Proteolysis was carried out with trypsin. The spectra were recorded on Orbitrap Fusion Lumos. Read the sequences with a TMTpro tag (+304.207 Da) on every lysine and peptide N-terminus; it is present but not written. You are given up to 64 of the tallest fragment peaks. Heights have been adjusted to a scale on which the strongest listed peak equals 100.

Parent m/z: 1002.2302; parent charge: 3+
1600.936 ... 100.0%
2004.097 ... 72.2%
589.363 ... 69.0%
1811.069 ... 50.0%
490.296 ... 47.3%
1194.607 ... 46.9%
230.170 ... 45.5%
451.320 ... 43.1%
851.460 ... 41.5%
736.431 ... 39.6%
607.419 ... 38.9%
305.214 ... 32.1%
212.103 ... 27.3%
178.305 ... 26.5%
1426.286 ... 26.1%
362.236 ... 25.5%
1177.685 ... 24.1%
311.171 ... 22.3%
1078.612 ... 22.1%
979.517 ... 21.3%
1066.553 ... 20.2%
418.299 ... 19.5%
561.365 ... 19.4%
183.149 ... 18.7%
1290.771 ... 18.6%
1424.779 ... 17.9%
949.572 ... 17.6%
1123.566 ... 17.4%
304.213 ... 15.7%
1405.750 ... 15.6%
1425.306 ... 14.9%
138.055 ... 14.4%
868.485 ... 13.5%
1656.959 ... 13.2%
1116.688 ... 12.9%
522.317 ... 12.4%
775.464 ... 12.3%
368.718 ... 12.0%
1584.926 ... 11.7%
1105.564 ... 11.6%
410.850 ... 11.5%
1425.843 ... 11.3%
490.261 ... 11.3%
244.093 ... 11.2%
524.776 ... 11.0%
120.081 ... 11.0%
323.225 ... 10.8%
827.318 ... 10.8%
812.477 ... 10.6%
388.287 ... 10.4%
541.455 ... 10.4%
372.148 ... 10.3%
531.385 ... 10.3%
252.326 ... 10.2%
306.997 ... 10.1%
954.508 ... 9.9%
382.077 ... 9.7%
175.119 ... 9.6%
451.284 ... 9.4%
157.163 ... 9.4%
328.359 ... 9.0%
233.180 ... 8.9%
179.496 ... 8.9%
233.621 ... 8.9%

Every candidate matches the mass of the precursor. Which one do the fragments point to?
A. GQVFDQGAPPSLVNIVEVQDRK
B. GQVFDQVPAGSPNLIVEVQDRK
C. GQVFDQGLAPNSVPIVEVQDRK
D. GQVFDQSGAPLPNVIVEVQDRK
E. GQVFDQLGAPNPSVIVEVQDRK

GQVFDQSGAPLPNVIVEVQDRK, labeled D. b and y ion matches: 13 for A, 13 for B, 13 for C, 18 for D and 13 for E.

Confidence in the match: very high, 99%
Labelled peaks:
1600.936: y11
589.363: b3
1811.069: y13
490.296: b2
1194.607: b9
451.320: y1
851.460: b5
736.431: b4
607.419: y2
305.214: whole tag
212.103: int PN
362.236: b1
1177.685: y7
311.171: int PNV
1078.612: y6
979.517: b6
1066.553: b7
561.365: a3
1290.771: y8
949.572: y5
1123.566: b8
304.213: y2^2
1105.564: b8-18
244.093: int DQ
120.081: Imm-F